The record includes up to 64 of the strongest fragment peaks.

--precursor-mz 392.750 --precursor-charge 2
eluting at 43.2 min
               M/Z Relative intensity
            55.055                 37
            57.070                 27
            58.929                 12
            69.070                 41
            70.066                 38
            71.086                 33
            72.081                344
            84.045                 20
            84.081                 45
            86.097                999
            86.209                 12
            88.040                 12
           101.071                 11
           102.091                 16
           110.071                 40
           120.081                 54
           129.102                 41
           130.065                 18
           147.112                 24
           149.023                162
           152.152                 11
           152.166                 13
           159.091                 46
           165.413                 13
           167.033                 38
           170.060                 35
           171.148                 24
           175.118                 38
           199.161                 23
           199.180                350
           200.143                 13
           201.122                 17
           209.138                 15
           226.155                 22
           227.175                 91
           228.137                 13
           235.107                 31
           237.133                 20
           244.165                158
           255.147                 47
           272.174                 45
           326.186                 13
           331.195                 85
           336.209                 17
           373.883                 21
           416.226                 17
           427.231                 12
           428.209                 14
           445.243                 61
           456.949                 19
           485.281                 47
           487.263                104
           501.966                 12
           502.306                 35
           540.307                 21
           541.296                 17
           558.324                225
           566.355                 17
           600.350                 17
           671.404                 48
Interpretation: ILINSPK
Certainty: firm
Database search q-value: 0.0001 | Protein: 2,3-bisphosphoglycerate-independent phosphoglycerate mutase (gpmI, A0ABN3ZDW6) | Order not fixed by the main ion series: none
Peak identities:
m/z 86.10: immonium L/I
m/z 199.18: a(2)
m/z 558.32: y(5)
m/z 244.17: y(2)
m/z 227.18: b(2)
m/z 331.20: y(3)
m/z 445.24: y(4)
m/z 671.40: y(6)
m/z 84.08: immonium K-NH3
m/z 129.10: y(1)-H2O
m/z 70.07: immonium P
m/z 147.11: y(1)
m/z 226.16: y(2)-H2O
m/z 540.31: y(5)-H2O
m/z 541.30: y(5)-NH3
m/z 336.21: y(6)^2
m/z 428.21: y(4)-NH3
m/z 427.23: y(4)-H2O

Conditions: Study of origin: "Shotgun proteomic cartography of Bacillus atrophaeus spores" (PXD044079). The sample was taken from Bacillus atrophaeus ATCC 9372. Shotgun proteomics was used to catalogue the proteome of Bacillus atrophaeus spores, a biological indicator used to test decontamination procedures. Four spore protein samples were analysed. Sample details: strain: ATCC 9372; material: spores; extract: SDS-PAGE single band, trypsin digest. enzyme=trypsin. Spectra from Q Exactive HF.